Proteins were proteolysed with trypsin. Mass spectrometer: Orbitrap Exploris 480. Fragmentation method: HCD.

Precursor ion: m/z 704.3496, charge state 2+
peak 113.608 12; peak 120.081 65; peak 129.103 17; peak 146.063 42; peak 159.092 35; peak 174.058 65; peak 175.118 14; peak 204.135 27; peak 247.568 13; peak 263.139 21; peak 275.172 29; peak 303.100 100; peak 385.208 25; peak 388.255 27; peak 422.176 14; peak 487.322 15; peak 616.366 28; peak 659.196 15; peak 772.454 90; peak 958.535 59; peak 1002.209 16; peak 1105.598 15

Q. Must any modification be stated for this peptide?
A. Yes. Mods: acetylation on the N-terminus.

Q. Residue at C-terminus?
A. It is lysine (K).

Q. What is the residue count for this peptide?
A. Length: 12 residues.

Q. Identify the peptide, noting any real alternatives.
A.
* [+42.0106]-MEFWGVEVLAGK (confidence 99%)

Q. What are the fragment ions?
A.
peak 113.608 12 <unassigned>; peak 120.081 65 <immonium F>; peak 129.103 17 <y1-H2O>; peak 146.063 42 <a1>; peak 159.092 35 <immonium W>; peak 174.058 65 <b1>; peak 175.118 14 <unassigned>; peak 204.135 27 <y2>; peak 247.568 13 <unassigned>; peak 263.139 21 <unassigned>; peak 275.172 29 <y3>; peak 303.100 100 <b2>; peak 385.208 25 <internal-GVEV>; peak 388.255 27 <y4>; peak 422.176 14 <a3>; peak 487.322 15 <y5>; peak 616.366 28 <y6>; peak 659.196 15 <unassigned>; peak 772.454 90 <y8>; peak 958.535 59 <y9>; peak 1002.209 16 <unassigned>; peak 1105.598 15 <y10>

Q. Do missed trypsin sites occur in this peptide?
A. Count: 0.

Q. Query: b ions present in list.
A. b1 and b2.

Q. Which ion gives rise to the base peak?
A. The m/z 303.100 peak is b2, meaning the first 2 residues (ME), charge 1+.

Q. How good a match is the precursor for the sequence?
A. Theory gives m/z 704.3525; the error is then -4.1 ppm.